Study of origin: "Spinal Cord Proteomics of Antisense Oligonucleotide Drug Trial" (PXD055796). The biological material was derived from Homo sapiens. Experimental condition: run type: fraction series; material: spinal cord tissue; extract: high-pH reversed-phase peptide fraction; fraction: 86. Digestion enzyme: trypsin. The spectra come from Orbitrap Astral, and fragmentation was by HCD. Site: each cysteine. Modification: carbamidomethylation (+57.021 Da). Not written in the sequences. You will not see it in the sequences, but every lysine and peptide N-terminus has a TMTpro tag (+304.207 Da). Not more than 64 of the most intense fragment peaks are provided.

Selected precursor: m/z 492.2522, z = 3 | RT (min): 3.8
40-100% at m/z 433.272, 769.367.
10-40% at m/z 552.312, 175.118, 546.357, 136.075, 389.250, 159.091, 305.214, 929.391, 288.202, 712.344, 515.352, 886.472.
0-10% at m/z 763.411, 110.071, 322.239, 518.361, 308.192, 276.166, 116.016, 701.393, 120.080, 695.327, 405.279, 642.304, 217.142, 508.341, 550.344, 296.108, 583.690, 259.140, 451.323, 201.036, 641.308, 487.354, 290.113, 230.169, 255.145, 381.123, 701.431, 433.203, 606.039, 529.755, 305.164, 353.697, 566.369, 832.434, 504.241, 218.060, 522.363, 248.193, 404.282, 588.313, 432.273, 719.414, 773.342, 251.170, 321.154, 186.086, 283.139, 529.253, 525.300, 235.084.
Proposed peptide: QLCGCYLTR
Reliability: confident
Calculated mass: 1473.7393 Da | Precursor mass error: -3.1 ppm | Cleavages seen: 8 of 8 | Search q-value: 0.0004 | Species: Homo sapiens | Order taken from the database: none
Peak identities: 433.272 b1 | 769.367 y6 | 552.312 y4 | 175.118 y1 | 546.357 b2 | 136.075 imm. Y | 389.250 y3 | 305.214 intact tag | 929.391 y7 | 712.344 y5 | 763.411 b4 | 518.361 a2 | 276.166 y2 | 405.279 a1 | 259.140 y2-NH3 | 381.123 int. GCY | 218.060 int. CG